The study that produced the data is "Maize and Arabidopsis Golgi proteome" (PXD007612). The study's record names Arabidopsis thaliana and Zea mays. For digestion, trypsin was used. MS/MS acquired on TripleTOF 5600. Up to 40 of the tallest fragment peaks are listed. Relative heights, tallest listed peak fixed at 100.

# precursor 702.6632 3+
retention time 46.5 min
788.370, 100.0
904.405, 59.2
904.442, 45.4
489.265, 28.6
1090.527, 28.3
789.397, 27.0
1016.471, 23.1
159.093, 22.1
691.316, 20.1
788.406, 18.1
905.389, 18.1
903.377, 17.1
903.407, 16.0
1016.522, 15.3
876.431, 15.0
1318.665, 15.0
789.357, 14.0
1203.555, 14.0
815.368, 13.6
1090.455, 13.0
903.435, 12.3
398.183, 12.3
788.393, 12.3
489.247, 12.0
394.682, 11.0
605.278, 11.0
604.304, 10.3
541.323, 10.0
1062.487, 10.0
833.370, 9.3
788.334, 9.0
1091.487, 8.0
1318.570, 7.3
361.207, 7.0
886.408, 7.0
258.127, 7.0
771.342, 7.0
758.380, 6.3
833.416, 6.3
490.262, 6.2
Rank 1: DFRDPTTAWIDPSDGAWR - 0.90; DFRDPTTAWLDPSDGAWR - 0.10
Formula: C94H132N26O30 | Theoretical neutral mass: 2104.9603 Da | Bonds covered: 9 of 17 | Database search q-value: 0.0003 | Measured neutral mass: 2104.968 Da
Ions assigned (first sequence): y2 (361.207); y4 (489.265); y5 (604.304); y6 (691.316); y7 (788.370); y7^2 (394.682); y8 (903.407); y9 (1016.471); b7 (833.370); b8 (904.405); b9 (1090.527); b10 (1203.555); b11 (1318.570); y7-NH3 (771.342); b7-H2O (815.368); b8-H2O (886.408); a8 (876.431); a9 (1062.487); int. AW (258.127); imm W (159.093); y4 isotope (490.262)